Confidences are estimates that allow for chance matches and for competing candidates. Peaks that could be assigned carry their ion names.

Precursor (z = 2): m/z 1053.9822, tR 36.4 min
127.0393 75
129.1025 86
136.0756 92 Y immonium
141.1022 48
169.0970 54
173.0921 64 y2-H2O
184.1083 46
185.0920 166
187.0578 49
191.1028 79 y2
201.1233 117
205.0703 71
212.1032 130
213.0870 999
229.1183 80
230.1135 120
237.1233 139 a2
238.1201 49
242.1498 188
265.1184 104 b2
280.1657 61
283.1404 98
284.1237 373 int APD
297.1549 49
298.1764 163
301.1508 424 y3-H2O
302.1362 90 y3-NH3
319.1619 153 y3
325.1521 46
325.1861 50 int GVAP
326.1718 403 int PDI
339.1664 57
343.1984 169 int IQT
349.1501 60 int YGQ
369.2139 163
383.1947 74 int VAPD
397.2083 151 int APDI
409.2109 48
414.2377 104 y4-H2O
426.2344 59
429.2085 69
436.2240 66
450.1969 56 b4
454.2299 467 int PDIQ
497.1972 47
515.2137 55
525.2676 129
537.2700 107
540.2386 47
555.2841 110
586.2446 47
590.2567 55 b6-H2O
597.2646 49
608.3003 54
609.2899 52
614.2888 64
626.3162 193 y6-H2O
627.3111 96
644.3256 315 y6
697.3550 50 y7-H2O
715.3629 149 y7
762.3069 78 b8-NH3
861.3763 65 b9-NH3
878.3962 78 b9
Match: TYGQSAGNVGDEGGVAPDIQTA (fairly confident)
PTMs: none; Molecular formula: C87H135N25O36; Theoretical neutral mass: 2105.9502 Da; Precursor error: -0.1 ppm; Explained intensity: 50%; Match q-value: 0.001; Precursor neutral mass: 2105.950 Da; Termini: one end was not made by the enzyme; Stretches of unproven order: T1-Y2, G3-Q4, S5-V9, G10-V15, P17-I19, T21-A22

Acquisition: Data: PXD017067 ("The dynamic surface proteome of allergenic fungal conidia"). Sample conditions: organism: Alternaria alternata; material: resting conidia. Peptides were produced with trypsin as the protease. The mass spectrometer used for acquisition was Q Exactive.